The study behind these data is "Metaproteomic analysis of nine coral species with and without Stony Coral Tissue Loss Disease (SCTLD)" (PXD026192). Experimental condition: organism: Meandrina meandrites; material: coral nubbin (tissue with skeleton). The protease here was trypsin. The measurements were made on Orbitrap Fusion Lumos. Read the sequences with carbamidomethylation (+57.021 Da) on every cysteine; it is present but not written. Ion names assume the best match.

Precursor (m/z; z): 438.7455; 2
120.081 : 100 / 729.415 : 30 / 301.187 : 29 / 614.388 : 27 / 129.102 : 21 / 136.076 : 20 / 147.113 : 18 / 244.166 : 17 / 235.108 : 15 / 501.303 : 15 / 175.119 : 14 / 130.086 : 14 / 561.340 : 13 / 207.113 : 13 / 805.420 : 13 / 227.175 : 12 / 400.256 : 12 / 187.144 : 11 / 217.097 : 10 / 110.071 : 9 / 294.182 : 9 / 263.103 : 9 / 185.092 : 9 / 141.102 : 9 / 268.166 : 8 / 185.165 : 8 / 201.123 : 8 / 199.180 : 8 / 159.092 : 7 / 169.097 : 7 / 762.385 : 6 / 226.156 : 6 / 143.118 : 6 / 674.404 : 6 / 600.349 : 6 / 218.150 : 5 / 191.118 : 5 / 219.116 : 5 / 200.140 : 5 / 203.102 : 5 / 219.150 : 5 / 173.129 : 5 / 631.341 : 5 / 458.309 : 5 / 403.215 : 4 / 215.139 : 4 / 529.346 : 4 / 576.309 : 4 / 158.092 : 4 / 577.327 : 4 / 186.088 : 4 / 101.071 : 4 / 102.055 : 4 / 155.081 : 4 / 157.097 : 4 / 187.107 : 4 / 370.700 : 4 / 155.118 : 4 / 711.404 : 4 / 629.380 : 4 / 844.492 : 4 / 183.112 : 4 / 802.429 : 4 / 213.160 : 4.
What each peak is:
mz,ion
147.113,y1
244.166,y2
301.187,y3
400.256,y4
501.303,y5
614.388,y6
729.415,y7
263.103,b2
576.309,b5
129.102,y1-H2O
130.086,y1-NH3
226.156,y2-H2O
711.404,y7-H2O
235.108,a2
155.081,internal GP
157.097,internal VG
173.129,internal TV-CO
183.112,internal TV-H2O
187.144,internal LT-CO
201.123,internal TV
215.139,internal LT
120.081,imm(F)
Top hit: FDLTVGPK, high
Elemental formula: C41H65N9O12 | Mass error: +1.3 ppm | Share of listed intensity explained: 55% | Backbone bonds with an ion: 7 of 7 | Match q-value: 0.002 | Neutral mass: 875.476 Da